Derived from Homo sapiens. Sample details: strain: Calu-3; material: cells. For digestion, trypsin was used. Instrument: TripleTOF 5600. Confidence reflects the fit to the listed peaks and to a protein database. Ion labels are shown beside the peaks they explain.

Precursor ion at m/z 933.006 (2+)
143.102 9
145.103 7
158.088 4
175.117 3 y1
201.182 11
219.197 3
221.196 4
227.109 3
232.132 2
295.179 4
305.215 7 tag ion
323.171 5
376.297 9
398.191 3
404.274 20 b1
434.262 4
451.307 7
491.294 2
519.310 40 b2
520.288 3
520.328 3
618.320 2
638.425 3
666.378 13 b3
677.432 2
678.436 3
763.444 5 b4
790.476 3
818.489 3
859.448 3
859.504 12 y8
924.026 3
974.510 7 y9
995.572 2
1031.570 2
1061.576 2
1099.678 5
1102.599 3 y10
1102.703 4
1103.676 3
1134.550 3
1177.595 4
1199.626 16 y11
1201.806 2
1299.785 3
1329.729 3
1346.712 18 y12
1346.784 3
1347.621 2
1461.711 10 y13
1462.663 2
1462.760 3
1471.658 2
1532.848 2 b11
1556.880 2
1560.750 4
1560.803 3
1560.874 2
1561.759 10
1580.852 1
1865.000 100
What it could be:
- (+304.21)-VDFPQDQLTALTGR: 0.99
Theoretical neutral mass: 1863.9997 Da
Explained intensity: 36%
Backbone bonds with an ion: 8 of 13
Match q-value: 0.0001
Protein: Malate dehydrogenase, mitochondrial (MDH2, P40926)
Protein positions: 216-229
Order taken from the database: Q7-L11, T12-G13